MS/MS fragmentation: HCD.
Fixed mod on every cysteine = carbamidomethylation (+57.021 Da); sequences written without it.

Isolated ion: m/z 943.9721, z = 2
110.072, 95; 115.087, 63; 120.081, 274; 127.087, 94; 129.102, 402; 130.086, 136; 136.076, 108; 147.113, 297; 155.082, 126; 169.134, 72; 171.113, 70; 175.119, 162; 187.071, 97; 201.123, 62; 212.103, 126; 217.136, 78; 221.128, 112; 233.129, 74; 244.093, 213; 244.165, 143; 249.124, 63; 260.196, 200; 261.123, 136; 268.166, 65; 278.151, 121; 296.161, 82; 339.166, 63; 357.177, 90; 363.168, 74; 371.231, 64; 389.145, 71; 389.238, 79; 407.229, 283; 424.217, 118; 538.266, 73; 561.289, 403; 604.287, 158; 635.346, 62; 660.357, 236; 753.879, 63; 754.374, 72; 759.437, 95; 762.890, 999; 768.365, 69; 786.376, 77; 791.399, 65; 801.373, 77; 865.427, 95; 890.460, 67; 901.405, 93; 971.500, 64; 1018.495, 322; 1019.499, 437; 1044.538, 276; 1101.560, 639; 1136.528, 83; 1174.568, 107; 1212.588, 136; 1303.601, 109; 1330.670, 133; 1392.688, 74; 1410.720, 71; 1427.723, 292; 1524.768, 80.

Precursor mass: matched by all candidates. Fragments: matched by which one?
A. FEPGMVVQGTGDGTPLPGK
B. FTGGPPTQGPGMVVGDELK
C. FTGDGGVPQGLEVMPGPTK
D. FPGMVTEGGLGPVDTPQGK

Answer: B
A count of matched b and y ions gives 1 for A, 16 for B, 3 for C and 1 for D.

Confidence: 0.99
What each peak is:
imm. F: 120.08
int GP-CO: 127.09
y1-H2O+: 129.10
y1-NH3+: 130.09
y1+: 147.11
int GP: 155.08
int GGP: 212.10
a2+: 221.13
b2+: 249.12
y2+: 260.20
a3+: 278.15
int PPT: 296.16
b4+: 363.17
y3-H2O+: 371.23
y3+: 389.24
int PPTQ: 424.22
y5+: 561.29
y6+: 660.36
y15-H2O++: 753.88
y15-NH3++: 754.37
y15++: 762.89
b8-H2O+: 768.37
b8+: 786.38
y16++: 791.40
y8+: 890.46
y10+: 1044.54
y11+: 1101.56
y12-NH3+: 1212.59
y13+: 1330.67
y14+: 1427.72
y15+: 1524.77